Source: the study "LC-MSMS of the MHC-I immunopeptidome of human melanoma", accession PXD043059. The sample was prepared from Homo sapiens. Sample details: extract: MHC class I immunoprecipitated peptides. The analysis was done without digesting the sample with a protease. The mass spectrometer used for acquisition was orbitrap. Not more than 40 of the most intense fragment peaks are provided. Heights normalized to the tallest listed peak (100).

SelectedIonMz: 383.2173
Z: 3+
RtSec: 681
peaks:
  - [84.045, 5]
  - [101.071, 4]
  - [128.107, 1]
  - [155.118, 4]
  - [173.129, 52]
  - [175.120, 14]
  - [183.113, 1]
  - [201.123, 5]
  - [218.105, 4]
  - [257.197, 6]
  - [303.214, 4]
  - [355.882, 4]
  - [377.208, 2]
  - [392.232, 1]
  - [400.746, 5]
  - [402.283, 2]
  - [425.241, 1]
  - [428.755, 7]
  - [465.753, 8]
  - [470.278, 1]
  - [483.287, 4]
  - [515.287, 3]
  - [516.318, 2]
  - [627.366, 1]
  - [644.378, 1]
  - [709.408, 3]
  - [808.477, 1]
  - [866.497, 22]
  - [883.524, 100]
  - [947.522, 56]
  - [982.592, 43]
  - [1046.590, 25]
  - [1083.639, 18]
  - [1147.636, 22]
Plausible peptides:
1) TVM(+15.99)RQNVKR: 99%
Precursor error: +0.8 ppm
Cleavages seen: 7 of 8
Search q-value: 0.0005
Protein's organism: Homo sapiens
Fragment annotation:
- 175.120: y(1)
- 303.214: y(2)
- 402.283: y(3)
- 644.378: y(5)
- 400.746: y(6)++
- 947.522: y(7)
- 1046.590: y(8)
- 201.123: b(2)
- 392.232: y(6)-NH3++
- 883.524: y(7)-CH4SO
- 465.753: y(7)-NH3++
- 982.592: y(8)-CH4SO
- 515.287: y(8)-NH3++
- 183.113: b(2)-H2O
- 173.129: a(2)
- 1147.636: precursor
- 84.045: immonium Q-NH3
- 101.071: immonium Q